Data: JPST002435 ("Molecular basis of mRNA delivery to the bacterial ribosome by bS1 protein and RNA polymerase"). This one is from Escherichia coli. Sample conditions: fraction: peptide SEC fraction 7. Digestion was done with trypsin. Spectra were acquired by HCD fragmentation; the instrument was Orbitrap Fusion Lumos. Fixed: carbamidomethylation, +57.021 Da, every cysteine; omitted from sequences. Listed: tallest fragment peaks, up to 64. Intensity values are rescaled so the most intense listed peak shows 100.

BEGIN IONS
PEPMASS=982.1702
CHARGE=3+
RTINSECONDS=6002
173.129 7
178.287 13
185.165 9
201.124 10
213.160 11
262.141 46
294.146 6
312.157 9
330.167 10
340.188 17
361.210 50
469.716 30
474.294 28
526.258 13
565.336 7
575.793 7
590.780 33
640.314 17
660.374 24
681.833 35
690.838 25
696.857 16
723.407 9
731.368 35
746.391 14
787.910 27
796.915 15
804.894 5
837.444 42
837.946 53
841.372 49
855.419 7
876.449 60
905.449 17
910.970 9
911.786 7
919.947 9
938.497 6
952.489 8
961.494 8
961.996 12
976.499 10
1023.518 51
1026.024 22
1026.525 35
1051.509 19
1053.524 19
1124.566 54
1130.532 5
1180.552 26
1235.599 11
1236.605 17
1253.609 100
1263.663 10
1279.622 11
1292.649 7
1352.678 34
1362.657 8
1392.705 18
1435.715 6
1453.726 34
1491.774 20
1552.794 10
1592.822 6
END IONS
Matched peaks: 262.14 (y2) | 361.21 (y3) | 474.29 (y4) | 660.37 (y5) | 876.45 (y7) | 1023.52 (y8) | 1124.57 (y9) | 1253.61 (y10) | 1352.68 (y11) | 1453.73 (y12) | 1552.79 (y13) | 213.16 (b2) | 565.34 (b6) | 723.41 (b8) | 938.50 (b10) | 1053.52 (b11) | 1263.66 (b13) | 1392.71 (b14) | 1491.77 (b15) | 1592.82 (b16) | 1235.60 (y10-H2O) | 1435.72 (y12-H2O) | 185.17 (a2) | 976.50 (parent-NH3³⁺) | 173.13 (int VT-CO) | 201.12 (int VT) | 312.16 (int EVT-H2O) | 330.17 (int EVT) | 340.19 (int PLE)
Best candidate: IVPPSASATNDPLEVTVETFSEWIVDK, 0.99
Modifications: none; Molecular formula: C133H206N30O45; Theoretical neutral mass: 2943.4753 Da; Error: +4.6 ppm; Bond coverage: 17 of 26; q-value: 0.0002; Taxon: Escherichia coli